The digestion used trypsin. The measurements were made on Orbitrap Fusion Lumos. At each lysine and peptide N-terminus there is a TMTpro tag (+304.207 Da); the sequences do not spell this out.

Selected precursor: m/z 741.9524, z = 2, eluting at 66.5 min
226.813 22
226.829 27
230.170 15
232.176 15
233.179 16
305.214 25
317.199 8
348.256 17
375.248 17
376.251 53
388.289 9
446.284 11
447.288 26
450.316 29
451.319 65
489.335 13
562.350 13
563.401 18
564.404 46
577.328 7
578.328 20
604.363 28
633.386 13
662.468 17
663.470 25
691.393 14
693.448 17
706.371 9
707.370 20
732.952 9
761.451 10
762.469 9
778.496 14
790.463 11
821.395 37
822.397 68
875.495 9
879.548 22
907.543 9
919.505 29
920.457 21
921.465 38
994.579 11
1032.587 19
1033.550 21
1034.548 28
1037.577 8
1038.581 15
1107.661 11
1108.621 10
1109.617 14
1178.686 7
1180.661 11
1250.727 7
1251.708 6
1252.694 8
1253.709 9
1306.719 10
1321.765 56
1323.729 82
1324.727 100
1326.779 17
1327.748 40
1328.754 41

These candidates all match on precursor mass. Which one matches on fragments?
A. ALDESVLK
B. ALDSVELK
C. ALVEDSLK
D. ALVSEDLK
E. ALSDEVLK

B; ALDSVELK. b and y ion matches: 11 for A, 13 for B, 8 for C, 8 for D and 11 for E.

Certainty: probable, 95%
Fragment assignments:
451.319 → y(1)
564.404 → y(2)
693.448 → y(3)
879.548 → y(5)
994.579 → y(6)
1107.661 → y(7)
376.251 → b(1)
489.335 → b(2)
604.363 → b(3)
691.393 → b(4)
790.463 → b(5)
919.505 → b(6)
1032.587 → b(7)
348.256 → a(1)
762.469 → a(5)
732.952 → parent-H2O^2
305.214 → intact tag
Likely interfering peptide: AAMEDVLK, charge 2, m/z 742.94; its peaks: b(2) 447.288, b(3) 578.328, y(3) 663.470, b(4) 707.370, y(4) 778.496, b(5) 822.397, y(5) 907.543, b(6) 921.465, b(7) 1034.548, y(6) 1038.581, y(7) 1109.617